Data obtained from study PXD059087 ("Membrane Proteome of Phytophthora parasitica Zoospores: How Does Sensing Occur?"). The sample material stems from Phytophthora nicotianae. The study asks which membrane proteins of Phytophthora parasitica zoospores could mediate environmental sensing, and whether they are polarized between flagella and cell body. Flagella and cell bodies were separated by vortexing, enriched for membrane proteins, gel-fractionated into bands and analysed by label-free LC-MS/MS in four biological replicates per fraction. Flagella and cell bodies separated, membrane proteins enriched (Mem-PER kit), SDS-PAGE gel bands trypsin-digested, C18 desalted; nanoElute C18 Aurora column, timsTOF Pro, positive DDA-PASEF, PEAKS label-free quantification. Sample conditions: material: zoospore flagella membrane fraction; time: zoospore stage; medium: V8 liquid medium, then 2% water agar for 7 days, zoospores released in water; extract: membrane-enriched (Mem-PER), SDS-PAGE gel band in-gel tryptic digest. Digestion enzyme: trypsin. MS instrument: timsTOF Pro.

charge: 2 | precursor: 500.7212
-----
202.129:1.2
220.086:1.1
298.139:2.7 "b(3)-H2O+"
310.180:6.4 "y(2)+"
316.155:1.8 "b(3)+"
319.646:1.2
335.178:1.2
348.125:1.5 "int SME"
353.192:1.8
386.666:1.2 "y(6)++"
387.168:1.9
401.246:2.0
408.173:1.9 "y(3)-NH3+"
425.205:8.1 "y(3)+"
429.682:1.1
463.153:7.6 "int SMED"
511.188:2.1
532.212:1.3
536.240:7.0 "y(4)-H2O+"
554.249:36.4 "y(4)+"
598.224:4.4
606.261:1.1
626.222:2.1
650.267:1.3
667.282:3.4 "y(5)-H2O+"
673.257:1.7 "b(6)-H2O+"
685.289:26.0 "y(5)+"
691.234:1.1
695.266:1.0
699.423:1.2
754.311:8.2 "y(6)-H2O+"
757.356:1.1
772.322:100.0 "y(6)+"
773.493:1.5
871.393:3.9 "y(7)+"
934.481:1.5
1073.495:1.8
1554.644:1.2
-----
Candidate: EVSMEDYK (99%)
PTMs: none
Elemental formula: C42H65N9O17S
Cleavages seen: 6 of 7
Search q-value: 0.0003